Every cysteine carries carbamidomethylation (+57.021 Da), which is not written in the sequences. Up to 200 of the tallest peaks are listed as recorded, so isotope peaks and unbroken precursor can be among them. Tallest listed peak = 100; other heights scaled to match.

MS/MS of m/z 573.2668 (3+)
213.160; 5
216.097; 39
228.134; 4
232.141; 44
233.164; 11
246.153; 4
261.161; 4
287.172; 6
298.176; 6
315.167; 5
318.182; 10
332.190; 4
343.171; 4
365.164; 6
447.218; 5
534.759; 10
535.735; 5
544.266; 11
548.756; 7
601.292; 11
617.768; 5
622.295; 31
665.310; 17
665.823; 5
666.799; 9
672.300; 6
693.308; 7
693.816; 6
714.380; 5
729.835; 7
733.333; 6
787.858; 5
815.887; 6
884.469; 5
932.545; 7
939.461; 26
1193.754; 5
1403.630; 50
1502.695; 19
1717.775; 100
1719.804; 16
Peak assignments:
- y2 +GR, 232.14
- y6, 622.30
- y10++, 535.74
- y12++ +VY, 666.80
- y13 +A, 1403.63
- y14 +V, 1502.70
- y16++ +GA, 815.89
- b3 +SGA, 216.10
- b4 +V, 315.17
- y3-H2O, 343.17
- y13-H2O++, 693.31
- a4, 287.17
- int. GAV, 228.13
- y13-H2O++ iso1, 693.82
Leading candidate: SGAVAVYAPLEGGFEGR with a calcium ion in place of two protons (+37.947 Da); the site is not settled
Match confidence: 0.40
Not ruled out: other [0.60]

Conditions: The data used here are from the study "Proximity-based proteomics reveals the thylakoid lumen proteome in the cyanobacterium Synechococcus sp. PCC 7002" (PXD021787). The study's record names Synechococcus sp. and Picosynechococcus sp. PCC 7002. Experimental condition: strain: PCC 7002; material: cells; medium: A+ medium, 37 °C, continuous light; treatment: biotin-phenol 2.5 mM 30 min then H2O2 10 mM 1 min (APEX2 labelling); extract: streptavidin enrichment of biotinylated proteins, on-bead trypsin digest. Cleaved with trypsin. The mass spectrometer was Q Exactive HF-X. Multiply charged fragments may be listed at their singly charged m/z, since the data were charge-deconvoluted.